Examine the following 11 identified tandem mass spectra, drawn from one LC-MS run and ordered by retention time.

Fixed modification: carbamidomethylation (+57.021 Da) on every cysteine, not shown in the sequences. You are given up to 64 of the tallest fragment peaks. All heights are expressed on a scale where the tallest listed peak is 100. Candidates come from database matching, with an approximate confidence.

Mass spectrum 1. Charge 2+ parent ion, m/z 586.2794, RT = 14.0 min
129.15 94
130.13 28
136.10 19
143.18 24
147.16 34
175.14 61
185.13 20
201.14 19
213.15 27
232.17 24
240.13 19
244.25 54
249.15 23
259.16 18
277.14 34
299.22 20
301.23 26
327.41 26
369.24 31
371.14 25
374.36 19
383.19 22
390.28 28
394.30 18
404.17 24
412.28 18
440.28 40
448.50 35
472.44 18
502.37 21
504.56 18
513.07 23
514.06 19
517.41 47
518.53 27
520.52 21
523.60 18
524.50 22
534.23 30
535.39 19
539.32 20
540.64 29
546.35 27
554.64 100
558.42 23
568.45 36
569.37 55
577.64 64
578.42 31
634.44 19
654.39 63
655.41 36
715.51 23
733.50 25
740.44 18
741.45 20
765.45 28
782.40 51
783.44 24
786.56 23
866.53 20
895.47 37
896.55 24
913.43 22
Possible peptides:
#1 M[Oxidation]ELQHLNDR (confident)
Molecular formula: C47H78N16O17S
Calculated monoisotopic mass: 1170.5452 Da
Precursor mass error: -0.8 ppm
Matched intensity: 30%
Bonds covered: 7 of 8
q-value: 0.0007
Fragment assignments:
175.14	y1 +R
404.17	y3 +ND
517.41	y4 +L
654.39	y5 +H
782.40	y6 +Q
895.47	y7 +L
448.50	y7(2+)
513.07	y8(2+) +E
277.14	b2 +M[Oxidation]E
390.28	b3 +L
765.45	y6-17
249.15	a2
259.16	b2-18 or y4(2+)
577.64	parent-18(2+)
783.44	y6 M+1
896.55	y7 M+1

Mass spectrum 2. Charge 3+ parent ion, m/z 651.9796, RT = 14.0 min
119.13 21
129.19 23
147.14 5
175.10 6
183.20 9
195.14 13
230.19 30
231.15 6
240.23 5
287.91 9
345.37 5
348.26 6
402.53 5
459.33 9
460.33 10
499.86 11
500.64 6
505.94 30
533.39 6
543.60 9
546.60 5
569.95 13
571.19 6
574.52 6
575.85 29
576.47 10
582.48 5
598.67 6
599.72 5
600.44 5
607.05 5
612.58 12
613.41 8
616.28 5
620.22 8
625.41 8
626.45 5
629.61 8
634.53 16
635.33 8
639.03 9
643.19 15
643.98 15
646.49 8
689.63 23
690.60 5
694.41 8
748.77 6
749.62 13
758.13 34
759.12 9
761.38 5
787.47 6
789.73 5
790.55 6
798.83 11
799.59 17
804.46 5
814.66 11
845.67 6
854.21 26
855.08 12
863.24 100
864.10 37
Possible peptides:
#1 TQPIHTIEDDDDDRRK (confident)
Molecular formula: C79H128N26O32
Calculated monoisotopic mass: 1952.9188 Da
Precursor mass error: -0.9 ppm
Matched intensity: 44%
Bonds covered: 9 of 15
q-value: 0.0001
Fragment assignments:
147.14	y1 +K
459.33	y3 +RR
574.52	y4 +D
287.91	y4(2+)
804.46	y6 +DD
582.48	y9(2+) +EDD
639.03	y10(2+) +I
758.13	y12(2+) +HT
505.94	y12(3+)
814.66	y13(2+) +I
543.60	y13(3+)
863.24	y14(2+) +P
230.19	b2 +TQ
129.19	y1-18
460.33	y7(2+) or y11(3+)
575.85	b10(2+) or y14(3+)
689.63	y11(2+) or y5

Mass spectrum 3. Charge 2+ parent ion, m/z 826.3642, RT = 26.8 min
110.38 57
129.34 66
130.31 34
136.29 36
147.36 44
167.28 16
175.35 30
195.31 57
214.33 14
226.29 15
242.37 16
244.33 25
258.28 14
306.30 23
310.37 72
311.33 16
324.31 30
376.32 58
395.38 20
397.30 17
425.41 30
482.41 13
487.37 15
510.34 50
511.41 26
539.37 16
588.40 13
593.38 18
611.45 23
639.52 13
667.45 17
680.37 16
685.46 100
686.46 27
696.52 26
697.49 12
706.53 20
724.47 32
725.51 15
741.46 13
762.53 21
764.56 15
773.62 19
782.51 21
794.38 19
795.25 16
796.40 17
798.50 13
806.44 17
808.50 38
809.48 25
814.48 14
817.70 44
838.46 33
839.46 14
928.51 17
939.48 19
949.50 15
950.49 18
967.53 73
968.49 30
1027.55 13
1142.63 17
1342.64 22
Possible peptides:
#1 HGEADTLNEPYDYK (confident)
Molecular formula: C72H102N18O27
Calculated monoisotopic mass: 1650.7162 Da
Precursor mass error: -1.4 ppm
Matched intensity: 61%
Bonds covered: 12 of 13
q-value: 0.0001
Fragment assignments:
147.36	y1 +K
310.37	y2 +Y
425.41	y3 +D
588.40	y4 +Y
685.46	y5 +P
814.48	y6 +E
928.51	y7 +N
1142.63	y9 +TL
195.31	b2 +HG
324.31	b3 +E
395.38	b4 +A
510.34	b5 +D
611.45	b6 +T
724.47	b7 +L
838.46	b8 +N
967.53	b9 +E
1342.64	b12 +PYD
129.34	y1-18
667.45	y5-18
306.30	b3-18
593.38	b6-18
706.53	b7-18
949.50	b9-18
950.49	b9-17
167.28	a2
482.41	a5
696.52	a7
817.70	parent-18(2+)
136.29	imm(Y)
686.46	y5 M+1
725.51	b7 M+1
839.46	b8 M+1
968.49	b9 M+1

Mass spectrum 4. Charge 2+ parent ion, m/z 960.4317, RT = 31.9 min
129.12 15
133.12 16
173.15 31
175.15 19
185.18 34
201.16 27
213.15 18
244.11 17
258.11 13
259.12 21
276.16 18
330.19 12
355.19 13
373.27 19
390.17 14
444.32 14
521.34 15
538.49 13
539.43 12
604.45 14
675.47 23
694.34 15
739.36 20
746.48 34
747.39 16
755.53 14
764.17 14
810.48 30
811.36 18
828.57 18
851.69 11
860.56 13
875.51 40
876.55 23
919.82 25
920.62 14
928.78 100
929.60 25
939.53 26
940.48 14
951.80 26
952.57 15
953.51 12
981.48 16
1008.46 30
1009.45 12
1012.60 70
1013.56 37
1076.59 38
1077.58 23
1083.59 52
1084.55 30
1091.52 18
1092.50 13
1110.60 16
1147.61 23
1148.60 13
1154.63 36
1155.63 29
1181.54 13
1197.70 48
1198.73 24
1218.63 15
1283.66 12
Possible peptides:
#1 SLEENEAAHEAAM[Oxidation]AQFR (confident)
Molecular formula: C79H122N24O30S
Calculated monoisotopic mass: 1918.8479 Da
Precursor mass error: +0.5 ppm
Matched intensity: 26%
Bonds covered: 10 of 16
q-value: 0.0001
Fragment assignments:
175.15	y1 +R
521.34	y4 +AQF
739.36	y6 +AM[Oxidation]
810.48	y7 +A
939.53	y8 +E
1076.59	y9 +H
1147.61	y10 +A
1218.63	y11 +A
860.56	y15(2+)
201.16	b2 +SL
330.19	b3 +E
981.48	b9
1110.60	b10 +E
1181.54	b11 +A
173.15	a2
811.36	y7 M+1
940.48	y8 M+1
1077.58	y9 M+1
1148.60	y10 M+1

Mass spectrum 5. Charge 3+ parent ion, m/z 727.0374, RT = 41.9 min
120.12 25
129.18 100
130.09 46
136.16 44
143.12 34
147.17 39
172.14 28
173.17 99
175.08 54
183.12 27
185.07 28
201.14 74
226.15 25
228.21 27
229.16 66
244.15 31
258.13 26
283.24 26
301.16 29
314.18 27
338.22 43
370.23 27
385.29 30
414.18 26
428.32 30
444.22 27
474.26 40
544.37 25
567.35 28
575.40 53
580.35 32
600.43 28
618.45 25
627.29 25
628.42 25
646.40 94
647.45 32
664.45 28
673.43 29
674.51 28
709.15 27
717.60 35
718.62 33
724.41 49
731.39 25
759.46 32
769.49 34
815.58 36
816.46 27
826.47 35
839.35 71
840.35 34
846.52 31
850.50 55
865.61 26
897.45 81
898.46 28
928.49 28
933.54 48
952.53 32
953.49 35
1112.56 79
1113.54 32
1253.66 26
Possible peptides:
#1 KASLTVQSICSASSIATSPDR (confident)
Molecular formula: C89H155N27O34S
Calculated monoisotopic mass: 2178.0950 Da
Precursor mass error: -2.1 ppm
Matched intensity: 27%
Bonds covered: 11 of 20
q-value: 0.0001
Fragment assignments:
175.08	y1 +R
474.26	y4 +SPD
575.40	y5 +T
646.40	y6 +A
759.46	y7 +I
846.52	y8 +S
933.54	y9 +S
600.43	b6
815.58	b8 +QS
928.49	b9 +I
897.45	b18(2+)
370.23	y3-17
628.42	y6-18
183.12	b2-17
172.14	a2
647.45	y6 M+1

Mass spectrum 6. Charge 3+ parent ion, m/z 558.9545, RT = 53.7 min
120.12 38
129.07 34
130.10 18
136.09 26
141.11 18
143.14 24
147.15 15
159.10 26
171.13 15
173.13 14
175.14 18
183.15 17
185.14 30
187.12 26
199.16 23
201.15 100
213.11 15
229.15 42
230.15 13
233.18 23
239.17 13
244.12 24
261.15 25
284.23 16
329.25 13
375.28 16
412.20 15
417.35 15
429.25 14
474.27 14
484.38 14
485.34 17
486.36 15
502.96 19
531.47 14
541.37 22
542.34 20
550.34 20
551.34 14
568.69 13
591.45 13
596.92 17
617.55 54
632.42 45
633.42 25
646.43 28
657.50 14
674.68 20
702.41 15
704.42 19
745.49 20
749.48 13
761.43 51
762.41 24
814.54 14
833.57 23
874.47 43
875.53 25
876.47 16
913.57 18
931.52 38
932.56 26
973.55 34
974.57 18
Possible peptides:
#1 DLVNPYVEVSFAGHK (confident)
Molecular formula: C77H115N19O23
Calculated monoisotopic mass: 1673.8413 Da
Precursor mass error: +0.2 ppm
Matched intensity: 42%
Bonds covered: 11 of 14
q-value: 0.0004
Fragment assignments:
147.15	y1 +K
284.23	y2 +H
412.20	y4 +AG
646.43	y6 +SF
745.49	y7 +V
874.47	y8 +E
973.55	y9 +V
568.69	y10(2+) +Y
617.55	y11(2+) +P
674.68	y12(2+) +N
229.15	b2 +DL
702.41	b6
632.42	b11(2+)
129.07	y1-18
541.37	y5-18
201.15	a2
120.12	imm(F)
136.09	imm(Y)
875.53	y8 M+1
974.57	y9 M+1

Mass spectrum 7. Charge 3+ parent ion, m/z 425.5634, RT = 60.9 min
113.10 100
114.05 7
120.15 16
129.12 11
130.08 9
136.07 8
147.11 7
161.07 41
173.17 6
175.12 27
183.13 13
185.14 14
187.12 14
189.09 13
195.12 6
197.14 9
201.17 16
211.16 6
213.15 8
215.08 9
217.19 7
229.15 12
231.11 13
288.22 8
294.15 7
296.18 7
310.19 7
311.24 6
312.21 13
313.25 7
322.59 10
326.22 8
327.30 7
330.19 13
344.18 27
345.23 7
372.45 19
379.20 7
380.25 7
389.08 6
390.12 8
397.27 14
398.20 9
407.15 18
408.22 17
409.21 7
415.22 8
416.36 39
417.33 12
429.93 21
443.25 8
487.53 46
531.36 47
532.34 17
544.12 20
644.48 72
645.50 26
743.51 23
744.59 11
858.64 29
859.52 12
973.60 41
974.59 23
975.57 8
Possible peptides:
#1 GMIDDVLDKIR (confident)
Molecular formula: C54H95N15O18S
Calculated monoisotopic mass: 1273.6700 Da
Precursor mass error: -1.3 ppm
Matched intensity: 47%
Bonds covered: 9 of 10
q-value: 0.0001
Fragment assignments:
175.12	y1 +R
288.22	y2 +I
416.36	y3 +K
531.36	y4 +D
644.48	y5 +L
743.51	y6 +V
372.45	y6(2+)
858.64	y7 +D
429.93	y7(2+)
973.60	y8 +D
487.53	y8(2+)
544.12	y9(2+) +I
189.09	b2 +GM
161.07	a2
645.50	y5 M+1
744.59	y6 M+1
974.59	y8 M+1

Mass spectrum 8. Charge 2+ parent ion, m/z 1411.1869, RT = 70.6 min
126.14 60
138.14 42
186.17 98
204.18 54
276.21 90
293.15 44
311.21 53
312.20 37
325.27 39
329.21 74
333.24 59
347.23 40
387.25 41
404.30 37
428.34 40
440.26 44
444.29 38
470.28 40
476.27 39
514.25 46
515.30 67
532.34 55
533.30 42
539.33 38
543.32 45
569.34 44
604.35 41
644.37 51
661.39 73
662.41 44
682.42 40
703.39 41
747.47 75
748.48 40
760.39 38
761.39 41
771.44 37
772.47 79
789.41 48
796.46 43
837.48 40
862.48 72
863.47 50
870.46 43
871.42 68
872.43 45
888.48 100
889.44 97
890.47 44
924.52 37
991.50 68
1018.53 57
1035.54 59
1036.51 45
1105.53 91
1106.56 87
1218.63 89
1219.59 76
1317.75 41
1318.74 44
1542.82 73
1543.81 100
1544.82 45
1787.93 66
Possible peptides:
#1 GQFQAEQVFPFPQVLNEDQEETLK (confident)
Molecular formula: C127H189N31O42
Calculated monoisotopic mass: 2820.3606 Da
Precursor mass error: -0.5 ppm
Matched intensity: 48%
Bonds covered: 14 of 23
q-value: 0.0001
Fragment assignments:
747.47	y6
862.48	y7 +D
991.50	y8 +E
1105.53	y9 +N
1218.63	y10 +L
1317.75	y11 +V
1542.82	y13 +PQ
1318.74	y22(2+)
186.17	b2 +GQ
333.24	b3 +F
532.34	b5 +QA
661.39	b6 +E
789.41	b7 +Q
888.48	b8 +V
1035.54	b9 +F
444.29	b4-17
514.25	b5-18
515.30	b5-17
644.37	b6-17
771.44	b7-18
870.46	b8-18
871.42	b8-17
1018.53	b9-17
748.48	y6 M+1
863.47	y7 M+1
872.43	b8-17 M+1
1036.51	b9 M+1
1219.59	y10 M+1

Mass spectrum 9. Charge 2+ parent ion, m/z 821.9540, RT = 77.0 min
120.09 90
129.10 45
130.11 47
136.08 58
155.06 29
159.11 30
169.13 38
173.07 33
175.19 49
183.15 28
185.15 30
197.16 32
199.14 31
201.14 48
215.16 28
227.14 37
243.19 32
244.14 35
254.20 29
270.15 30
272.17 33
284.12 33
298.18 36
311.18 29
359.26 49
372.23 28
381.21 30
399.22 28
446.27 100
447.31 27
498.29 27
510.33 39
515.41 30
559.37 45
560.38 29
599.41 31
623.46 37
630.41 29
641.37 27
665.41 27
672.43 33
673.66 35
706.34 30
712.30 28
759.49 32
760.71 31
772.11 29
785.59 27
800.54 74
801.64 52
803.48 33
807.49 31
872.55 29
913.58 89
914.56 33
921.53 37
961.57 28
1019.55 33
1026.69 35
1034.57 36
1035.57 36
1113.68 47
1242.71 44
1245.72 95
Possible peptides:
#1 ASLEESLIQILSPSR (confident)
Molecular formula: C71H123N19O25
Calculated monoisotopic mass: 1641.8938 Da
Precursor mass error: -0.2 ppm
Matched intensity: 32%
Bonds covered: 12 of 14
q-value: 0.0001
Fragment assignments:
175.19	y1 +R
359.26	y3 +PS
446.27	y4 +S
559.37	y5 +L
672.43	y6 +I
800.54	y7 +Q
913.58	y8 +I
1026.69	y9 +L
1113.68	y10 +S
1242.71	y11 +E
159.11	b2 +AS
272.17	b3 +L
254.20	b3-18
712.30	b7-18
244.14	a3
447.31	y4 M+1
914.56	y8 M+1

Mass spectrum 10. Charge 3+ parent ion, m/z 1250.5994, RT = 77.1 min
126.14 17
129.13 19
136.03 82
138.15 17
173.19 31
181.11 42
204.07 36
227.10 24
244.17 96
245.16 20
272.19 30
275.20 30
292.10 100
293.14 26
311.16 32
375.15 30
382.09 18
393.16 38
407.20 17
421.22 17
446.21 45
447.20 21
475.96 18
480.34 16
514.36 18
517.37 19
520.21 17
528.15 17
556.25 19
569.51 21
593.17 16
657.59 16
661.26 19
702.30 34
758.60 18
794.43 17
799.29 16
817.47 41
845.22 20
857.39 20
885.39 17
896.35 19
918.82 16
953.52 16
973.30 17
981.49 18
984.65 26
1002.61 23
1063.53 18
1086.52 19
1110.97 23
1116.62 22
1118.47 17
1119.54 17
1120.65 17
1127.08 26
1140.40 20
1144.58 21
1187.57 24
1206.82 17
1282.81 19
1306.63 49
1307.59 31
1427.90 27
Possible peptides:
#1 YQTAVEGFSGFLDDSEEKLDVLSTTSIDEETVPK (probable)
Molecular formula: C164H253N37O63
Calculated monoisotopic mass: 3748.7731 Da
Precursor mass error: +0.9 ppm
Matched intensity: 49%
Bonds covered: 11 of 33
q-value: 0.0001
Fragment assignments:
244.17	y2 +PK
702.30	y6
817.47	y7 +D
1118.47	y10 +TSI
1306.63	y12 +ST
1110.97	y20(2+)
1427.90	y26(2+)
292.10	b2 +YQ
393.16	b3 +T
896.35	b8
1187.57	b11 +SGF
1116.62	b20(2+)
129.13	y1-18
227.10	y2-17
556.25	y5-17
799.29	y7-18
275.20	b2-17
446.21	b4-18
375.15	b3-18 or b7(2+)
1002.61	b18(2+) or y18(2+)
136.03	imm(Y)
1307.59	y12 M+1

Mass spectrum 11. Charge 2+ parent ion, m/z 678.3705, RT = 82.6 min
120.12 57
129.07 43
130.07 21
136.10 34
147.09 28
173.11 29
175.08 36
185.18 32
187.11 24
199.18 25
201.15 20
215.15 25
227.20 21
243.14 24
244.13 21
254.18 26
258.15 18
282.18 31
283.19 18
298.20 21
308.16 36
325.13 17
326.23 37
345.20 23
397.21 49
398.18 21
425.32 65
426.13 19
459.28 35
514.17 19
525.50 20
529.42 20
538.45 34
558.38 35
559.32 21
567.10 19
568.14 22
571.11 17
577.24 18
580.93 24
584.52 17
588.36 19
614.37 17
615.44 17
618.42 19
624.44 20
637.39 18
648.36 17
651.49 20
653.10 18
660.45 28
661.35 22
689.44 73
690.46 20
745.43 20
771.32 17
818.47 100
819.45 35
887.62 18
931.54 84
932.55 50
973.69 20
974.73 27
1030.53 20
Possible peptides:
#1 [Gln->pyro-Glu]-QTIVLEMVNGLR (confident)
Molecular formula: C59H102N16O18S
Calculated monoisotopic mass: 1354.7279 Da
Precursor mass error: -1.0 ppm
Matched intensity: 41%
Bonds covered: 7 of 11
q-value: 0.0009
Fragment assignments:
175.08	y1 +R
459.28	y4 +NGL
558.38	y5 +V
689.44	y6 +M
818.47	y7 +E
931.54	y8 +L
1030.53	y9 +V
326.23	b3 +[Gln->pyro-Glu]-QTI
425.32	b4 +V
538.45	b5 +L
308.16	b3-18
185.18	a2
298.20	a3
345.20	y3 or y6(2+)
426.13	b4 M+1
690.46	y6 M+1
819.45	y7 M+1
932.55	y8 M+1

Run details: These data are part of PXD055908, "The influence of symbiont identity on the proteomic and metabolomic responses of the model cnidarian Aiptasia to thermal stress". The sample material stems from Exaiptasia diaphana. Sample details: material: host tissue fraction (symbionts removed). The proteins underwent trypsin digestion. The mass spectrometer used was Orbitrap Fusion Lumos, with HCD as the fragmentation method. Fragment tolerance: 0.5 m/z.